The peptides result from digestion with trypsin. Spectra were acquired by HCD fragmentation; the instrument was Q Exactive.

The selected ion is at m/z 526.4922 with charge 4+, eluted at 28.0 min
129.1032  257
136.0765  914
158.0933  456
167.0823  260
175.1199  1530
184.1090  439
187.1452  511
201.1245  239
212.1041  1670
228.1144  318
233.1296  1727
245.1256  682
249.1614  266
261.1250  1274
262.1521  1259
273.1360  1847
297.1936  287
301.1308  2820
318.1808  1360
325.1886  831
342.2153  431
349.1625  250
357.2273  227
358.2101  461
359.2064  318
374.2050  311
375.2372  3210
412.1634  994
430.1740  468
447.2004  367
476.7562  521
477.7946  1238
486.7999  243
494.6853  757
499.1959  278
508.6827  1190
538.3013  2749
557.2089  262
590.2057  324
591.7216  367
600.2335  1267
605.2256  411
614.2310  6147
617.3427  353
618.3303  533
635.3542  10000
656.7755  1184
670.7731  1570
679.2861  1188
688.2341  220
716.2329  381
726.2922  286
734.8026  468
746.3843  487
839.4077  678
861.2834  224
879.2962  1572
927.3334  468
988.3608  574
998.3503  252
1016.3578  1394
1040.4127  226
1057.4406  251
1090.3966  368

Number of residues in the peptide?
Number of residues: 17.

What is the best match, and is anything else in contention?
HYEC[+57.0215]SSDHPNLQPYLSR
Match confidence: firm
Lower-ranked matches: none found

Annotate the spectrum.
| m/z | ion |
|---|---|
| 136.0765 | Y immonium |
| 158.0933 | y1-NH3 |
| 175.1199 | y1 |
| 184.1090 | int(PN-CO) |
| 201.1245 | int(LS) |
| 212.1041 | int(PN) |
| 233.1296 | int(PY-CO) |
| 245.1256 | y2-NH3 |
| 261.1250 | int(PY) |
| 262.1521 | y2 |
| 273.1360 | a2 |
| 301.1308 | b2 |
| 318.1808 | y5^2 |
| 325.1886 | int(PNL) |
| 349.1625 | int(HPN) |
| 357.2273 | y3-H2O |
| 358.2101 | y3-NH3 |
| 375.2372 | y3 |
| 412.1634 | b3-H2O |
| 430.1740 | b3 |
| 508.6827 | b8^2 |
| 538.3013 | y4 |
| 557.2089 | b9^2 |
| 590.2057 | b4 |
| 605.2256 | b10-H2O^2 |
| 614.2310 | b10^2 |
| 617.3427 | y5-H2O |
| 618.3303 | y5-NH3 |
| 635.3542 | y5 |
| 670.7731 | b11^2 |
| 726.2922 | b12-NH3^2 |
| 734.8026 | b12^2 |
| 746.3843 | y6-NH3 |
| 861.2834 | b7-H2O |
| 879.2962 | b7 |
| 988.3608 | a8 |
| 998.3503 | b8-H2O |
| 1016.3578 | b8 |

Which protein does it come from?
Gamma-crystallin D (CRYGD, P07320), residues 16 to 32.